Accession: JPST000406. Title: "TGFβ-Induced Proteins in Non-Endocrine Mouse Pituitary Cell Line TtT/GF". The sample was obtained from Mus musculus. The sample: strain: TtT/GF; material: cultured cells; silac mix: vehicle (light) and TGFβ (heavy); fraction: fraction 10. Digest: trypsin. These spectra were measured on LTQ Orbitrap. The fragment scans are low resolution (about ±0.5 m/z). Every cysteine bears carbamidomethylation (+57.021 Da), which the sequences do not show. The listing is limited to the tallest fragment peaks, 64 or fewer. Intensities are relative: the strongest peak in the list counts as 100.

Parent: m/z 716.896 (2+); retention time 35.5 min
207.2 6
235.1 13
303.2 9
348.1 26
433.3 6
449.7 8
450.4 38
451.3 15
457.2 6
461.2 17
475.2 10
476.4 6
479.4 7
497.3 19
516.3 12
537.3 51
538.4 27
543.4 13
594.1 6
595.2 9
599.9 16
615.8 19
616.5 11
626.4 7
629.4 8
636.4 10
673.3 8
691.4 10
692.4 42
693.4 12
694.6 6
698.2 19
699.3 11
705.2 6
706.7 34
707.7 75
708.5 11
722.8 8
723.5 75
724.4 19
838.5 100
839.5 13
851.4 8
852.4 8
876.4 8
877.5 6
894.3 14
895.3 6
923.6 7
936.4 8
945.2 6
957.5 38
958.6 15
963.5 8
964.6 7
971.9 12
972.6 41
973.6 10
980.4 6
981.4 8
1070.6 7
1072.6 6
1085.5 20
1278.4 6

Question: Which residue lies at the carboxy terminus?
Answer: R (arginine).

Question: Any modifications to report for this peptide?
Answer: Yes, it has a heavy SILAC label on K5 and a heavy SILAC label on R12.

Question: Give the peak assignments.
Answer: 497.3 y4, 626.4 y5 +E, 723.5 y6 +P, 838.5 y7 +D, 972.6 y8 +K[Label:13C(6)], 1085.5 y9 +L, 543.4 y9(2+), 599.9 y10(2+) +L, 673.3 y11(2+) +F, 235.1 b2 +SF, 348.1 b3 +L, 461.2 b4 +L, 595.2 b5 +K[Label:13C(6)], 936.4 b8 +DPE, 479.4 y4-H2O, 705.2 y6-H2O, 692.4 b6-H2O, 207.2 a2, 433.3 a4, 707.7 p-H2O(2+), 724.4 y6 M+1, 839.5 y7 M+1, 973.6 y8 M+1

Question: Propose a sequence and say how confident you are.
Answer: SFLLK[Label:13C(6)]DPETSQR[Label:13C(6)]
Reliability: 99%

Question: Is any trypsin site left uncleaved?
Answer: Count: 0.

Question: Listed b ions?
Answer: b2, b3, b4, b5 and b8.